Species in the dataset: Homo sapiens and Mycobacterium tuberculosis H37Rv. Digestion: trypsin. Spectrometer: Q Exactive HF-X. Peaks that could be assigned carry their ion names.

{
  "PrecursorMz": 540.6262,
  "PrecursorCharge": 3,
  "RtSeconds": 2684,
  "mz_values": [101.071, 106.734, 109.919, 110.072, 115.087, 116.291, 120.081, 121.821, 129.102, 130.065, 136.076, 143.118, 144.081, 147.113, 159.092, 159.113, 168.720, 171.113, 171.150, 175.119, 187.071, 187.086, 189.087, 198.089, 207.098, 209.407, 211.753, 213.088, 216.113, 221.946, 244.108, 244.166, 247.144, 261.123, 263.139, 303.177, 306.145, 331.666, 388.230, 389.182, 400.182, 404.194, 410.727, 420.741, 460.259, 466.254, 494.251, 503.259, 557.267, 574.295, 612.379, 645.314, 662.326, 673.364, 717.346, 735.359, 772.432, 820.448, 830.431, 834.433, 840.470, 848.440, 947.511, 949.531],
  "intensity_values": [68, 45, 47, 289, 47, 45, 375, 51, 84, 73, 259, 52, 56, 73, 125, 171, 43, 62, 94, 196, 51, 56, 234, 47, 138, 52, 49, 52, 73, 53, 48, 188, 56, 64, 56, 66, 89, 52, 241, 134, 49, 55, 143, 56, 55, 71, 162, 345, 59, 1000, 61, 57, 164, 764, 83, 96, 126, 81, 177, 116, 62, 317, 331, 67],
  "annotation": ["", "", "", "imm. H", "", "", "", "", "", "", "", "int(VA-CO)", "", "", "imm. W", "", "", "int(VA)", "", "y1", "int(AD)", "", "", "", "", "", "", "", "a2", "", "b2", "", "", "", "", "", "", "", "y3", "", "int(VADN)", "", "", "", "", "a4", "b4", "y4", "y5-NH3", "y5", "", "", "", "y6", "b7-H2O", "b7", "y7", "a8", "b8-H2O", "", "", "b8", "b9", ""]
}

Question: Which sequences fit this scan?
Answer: GWLHPGSIVVADNVR, probability 99%